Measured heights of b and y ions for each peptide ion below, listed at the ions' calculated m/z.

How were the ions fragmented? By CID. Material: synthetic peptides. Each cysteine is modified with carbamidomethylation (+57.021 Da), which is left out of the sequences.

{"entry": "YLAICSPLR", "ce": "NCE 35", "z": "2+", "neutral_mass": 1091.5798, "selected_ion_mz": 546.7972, "m_z": [175.119,277.155,288.203,316.663,348.192,373.205,385.256,408.723,461.276,465.266,472.288,621.307,632.318,708.339,745.403,805.391,816.440,918.475,929.524], "intensity": [8,341,11,13,257,9,57,85,151,26,157,67,647,29,343,4,1000,17,18], "annotation": ["y1","b2","y2","y5++","b3","y6++","y3","y7++","b4","y8++","y4","b5","y5","b6","y6","b7","y7","b8","y8"]}

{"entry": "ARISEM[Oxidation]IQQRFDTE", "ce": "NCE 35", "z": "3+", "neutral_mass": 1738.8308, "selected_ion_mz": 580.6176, "m_z": [171.118,228.146,249.108,279.156,341.230,352.673,364.135,398.185,409.215,428.262,462.215,473.245,511.203,518.757,537.274,557.304,592.274,615.325,656.796,667.305,688.859,700.312,704.340,746.372,756.854,795.363,796.896,817.424,923.422,945.482,1036.506,1073.541], "intensity": [1,12,121,1,10,117,41,15,173,15,75,340,99,43,204,45,7,299,12,94,422,8,225,1000,13,198,807,99,90,27,8,1], "annotation": ["b3++","b2","y2","b5++","b3","b6++","y3","y6++","b7++","b4","y7++","b8++","y4","y8++","b9++","b5","y9++","b10++","y10++","y5","b11++","y11++","b6","b12++","y12++","y6","b13++","b7","y7","b8","y8","b9"]}

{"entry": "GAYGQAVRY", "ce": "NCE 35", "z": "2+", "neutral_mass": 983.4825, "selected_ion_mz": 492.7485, "m_z": [182.081,292.129,318.677,338.182,347.188,349.151,402.212,428.719,437.251,477.209,508.288,548.246,636.346,647.315,693.368,803.416,856.431], "intensity": [218,91,17,566,1,103,368,1000,237,128,314,109,159,208,370,430,73], "annotation": ["y1","b3","y5++","y2","y6++","b4","b8++","y7++","y3","b5","y4","b6","y5","b7","y6","b8","y7"]}

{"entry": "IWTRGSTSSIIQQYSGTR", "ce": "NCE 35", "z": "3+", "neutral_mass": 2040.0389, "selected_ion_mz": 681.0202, "m_z": [276.167,279.163,292.145,300.171,333.188,351.190,356.175,401.218,420.204,420.220,445.230,476.746,488.746,533.288,545.288,557.319,583.283,601.830,614.341,620.320,665.859,670.844,701.373,711.342,714.360,729.889,802.421,811.420,839.401,854.936,871.445,883.447,889.453,933.971,952.485,964.485,976.485,1065.569,1089.569,1152.601,1202.653,1330.711,1340.680,1427.713,1484.734], "intensity": [52,19,29,36,147,25,32,55,227,227,53,109,87,153,223,85,266,274,161,130,1000,299,58,249,91,266,211,194,302,151,117,487,106,117,191,81,67,23,173,9,93,17,4,7,8], "annotation": ["y2","b4++","y5++","b2","y3","b6++","y6++","b3","y7++","y4","b8++","y8++","b9++","y9++","b10++","b4","y5","b11++","b5","y11++","b12++","y12++","b6","y6","y13++","b13++","b7","b14++","y7","b15++","y16++","b16++","b8","b17++","y8","y17++","b9","y9","b10","y10","b11","b12","y12","y13","y14"]}

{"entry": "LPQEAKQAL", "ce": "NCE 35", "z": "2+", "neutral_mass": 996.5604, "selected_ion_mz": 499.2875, "m_z": [203.139,211.144,230.150,330.190,331.198,334.192,339.203,394.219,398.222,433.740,442.745,459.293,468.245,530.330,539.282,659.372,667.377,787.431,795.436,866.473,884.484], "intensity": [30,36,2,2,21,5,16,58,17,213,1000,45,57,76,72,88,62,86,45,47,30], "annotation": ["y2","b2","y4++","y6++","y3","b6++","b3","y7++","b7++","b8++","y8++","y4","b4","y5","b5","y6","b6","y7","b7","b8","y8"]}

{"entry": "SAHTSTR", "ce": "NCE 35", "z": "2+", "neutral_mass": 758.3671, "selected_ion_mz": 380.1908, "m_z": [159.076,175.119,199.095,276.167,293.135,296.135,301.156,336.675,363.199,397.183,464.246,484.215,585.263,601.305,672.342], "intensity": [20,27,9,21,15,105,1000,68,123,42,352,16,18,74,2], "annotation": ["b2","y1","b4++","y2","b6++","b3","y5++","y6++","y3","b4","y4","b5","b6","y5","y6"]}

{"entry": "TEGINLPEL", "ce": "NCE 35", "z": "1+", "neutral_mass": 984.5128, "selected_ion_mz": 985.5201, "m_z": [288.119,358.197,401.203,471.281,515.246,585.324,628.330,698.408,725.383,755.430,854.425], "intensity": [15,203,19,103,84,67,1000,9,39,52,197], "annotation": ["b3","y3","b4","y4","b5","y5","b6","y6","b7","y7","b8"]}

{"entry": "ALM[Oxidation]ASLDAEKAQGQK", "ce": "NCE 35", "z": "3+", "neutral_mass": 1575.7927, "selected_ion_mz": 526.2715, "m_z": [185.128,266.148,275.171,330.195,332.164,332.193,394.717,403.201,430.235,460.251,487.749,490.233,531.289,544.291,559.282,587.807,603.317,623.311,623.325,651.822,659.383,696.843,715.851,718.344,753.385,788.426,789.381,859.463,918.424,974.490,1046.519,1087.574,1117.556,1174.606,1245.614,1245.643], "intensity": [47,1,1,6,63,63,3,20,48,5,30,13,6,63,2,222,4,483,483,3,7,1000,3,9,12,2,2,5,2,3,1,1,1,1,1,1], "annotation": ["b2","y5++","y2","y6++","b3","y3","y7++","b4","y8++","y4","y9++","b5","y5","y10++","b11++","y11++","b6","b12++","y12++","b13++","y6","y13++","b14++","b7","y14++","y7","b8","y8","b9","y9","b10","y10","b11","y11","b12","y12"]}

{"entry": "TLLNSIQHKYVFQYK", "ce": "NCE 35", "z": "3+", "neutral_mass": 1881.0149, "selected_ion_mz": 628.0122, "m_z": [215.139,310.176,328.223,424.221,438.235,442.266,454.253,488.269,518.301,529.298,556.798,585.303,599.833,642.382,649.367,677.369,684.372,720.885,770.441,777.907,786.930,834.449,847.435,868.462,890.991,907.500,975.530,1035.595,1112.589,1198.658,1240.647,1353.731,1440.763], "intensity": [33,7,10,3,5,6,3,15,11,6,140,30,67,1,9,20,19,97,11,321,6,1000,33,14,11,7,4,2,4,1,1,1,1], "annotation": ["b2","y2","b3","y6++","y3","b4","b8++","y7++","b9++","b5","y8++","y4","b10++","b6","b11++","y10++","y5","y11++","b7","y12++","b13++","y13++","y6","b14++","y14++","b8","y7","b9","y8","b10","y9","y10","y11"]}